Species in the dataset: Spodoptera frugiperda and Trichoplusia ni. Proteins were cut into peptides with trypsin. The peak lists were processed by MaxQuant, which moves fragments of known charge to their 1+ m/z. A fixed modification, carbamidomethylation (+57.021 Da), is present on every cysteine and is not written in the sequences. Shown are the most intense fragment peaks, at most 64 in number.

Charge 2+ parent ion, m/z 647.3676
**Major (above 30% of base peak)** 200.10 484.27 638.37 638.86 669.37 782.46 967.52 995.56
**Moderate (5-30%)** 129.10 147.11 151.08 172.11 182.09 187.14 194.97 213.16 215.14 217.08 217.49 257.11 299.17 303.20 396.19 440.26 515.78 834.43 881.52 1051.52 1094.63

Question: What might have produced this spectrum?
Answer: QAVNVLTQHGVK
Probability correct: 99%

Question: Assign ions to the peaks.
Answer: y1+ (147.11); y3+ (303.20); y4+ (440.26); y6+ (669.37); y7+ (782.46); y8+ (881.52); y9+ (995.56); y10+ (1094.63); b2+ (200.10); b3+ (299.17); y1-H2O+ (129.10); b2-H2O+ (182.09); b4-NH3+ (396.19); b10-H2O++ (515.78); a2+ (172.11); prec-H2O++ (638.37); prec-NH3++ (638.86); int(LT-CO) (187.14); int(VL) (213.16); int(LT) (215.14)

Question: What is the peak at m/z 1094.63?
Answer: The m/z 1094.63 peak is y10+, meaning the last 10 residues (VNVLTQHGVK), charge 1+.

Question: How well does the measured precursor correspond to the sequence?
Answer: The error is +0.4 ppm relative to the theoretical m/z of 647.3673.

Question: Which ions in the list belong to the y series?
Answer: y1, y3, y4, y6, y7, y8, y9 and y10.